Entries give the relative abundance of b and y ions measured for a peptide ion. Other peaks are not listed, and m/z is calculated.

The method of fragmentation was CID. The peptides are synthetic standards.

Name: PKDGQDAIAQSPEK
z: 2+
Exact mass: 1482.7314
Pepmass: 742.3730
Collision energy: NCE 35
ProductMz & norm. int. & assignment \\
226.15 & 19 & b2 \\
276.16 & 6 & y2 \\
341.18 & 17 & b3 \\
373.21 & 37 & y3 \\
398.20 & 3 & b4 \\
413.21 & 2 & b8^2 \\
422.23 & 1 & y8^2 \\
460.24 & 53 & y4 \\
512.76 & 5 & b10^2 \\
526.26 & 18 & b5 \\
556.27 & 6 & b11^2 \\
572.29 & 3 & y11^2 \\
588.30 & 25 & y5 \\
641.29 & 67 & b6 \\
659.34 & 84 & y6 \\
669.32 & 31 & b13^2 \\
693.85 & 52 & y13^2 \\
712.33 & 33 & b7 \\
772.42 & 29 & y7 \\
825.41 & 75 & b8 \\
843.46 & 100 & y8 \\
896.45 & 32 & b9 \\
958.48 & 37 & y9 \\
1024.51 & 61 & b10 \\
1086.54 & 8 & y10 \\
1111.54 & 50 & b11 \\
1143.56 & 56 & y11 \\
1208.59 & 2 & b12 \\
1258.59 & 85 & y12 \\
1337.63 & 15 & b13 \\
1386.69 & 2 & y13 \\

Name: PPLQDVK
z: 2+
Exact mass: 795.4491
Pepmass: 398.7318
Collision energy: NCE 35
ProductMz & norm. int. & assignment \\
147.11 & 10 & y1 \\
195.11 & 1 & b2 \\
245.14 & 1 & y4^2 \\
246.18 & 59 & y2 \\
301.68 & 1 & y5^2 \\
308.20 & 1 & b3 \\
350.21 & 23 & y6^2 \\
361.21 & 1 & y3 \\
436.26 & 2 & b4 \\
489.27 & 2 & y4 \\
551.28 & 100 & b5 \\
602.35 & 5 & y5 \\
650.35 & 17 & b6 \\
699.40 & 21 & y6 \\

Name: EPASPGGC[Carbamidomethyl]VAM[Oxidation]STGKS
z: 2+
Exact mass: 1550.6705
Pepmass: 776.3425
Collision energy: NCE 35
ProductMz & norm. int. & assignment \\
234.14 & 1 & y2 \\
291.17 & 5 & y3 \\
298.14 & 1 & b3 \\
385.17 & 2 & b4 \\
392.21 & 4 & y4 \\
479.25 & 19 & y5 \\
482.22 & 1 & b5 \\
507.22 & 1 & y10^2 \\
535.73 & 2 & y11^2 \\
539.25 & 2 & b6 \\
584.26 & 100 & y12^2 \\
596.27 & 2 & b7 \\
626.28 & 16 & y6 \\
627.78 & 51 & y13^2 \\
663.29 & 10 & y14^2 \\
697.32 & 24 & y7 \\
711.82 & 3 & y15^2 \\
723.82 & 14 & b15^2 \\
756.30 & 1 & b8 \\
796.39 & 7 & y8 \\
855.37 & 1 & b9 \\
926.40 & 1 & b10 \\
956.42 & 9 & y9 \\
1013.44 & 12 & y10 \\
1070.46 & 6 & y11 \\
1073.44 & 4 & b11 \\
1160.47 & 1 & b12 \\
1167.51 & 76 & y12 \\
1254.55 & 4 & y13 \\
1261.52 & 3 & b13 \\
1318.54 & 2 & b14 \\
1325.58 & 1 & y14 \\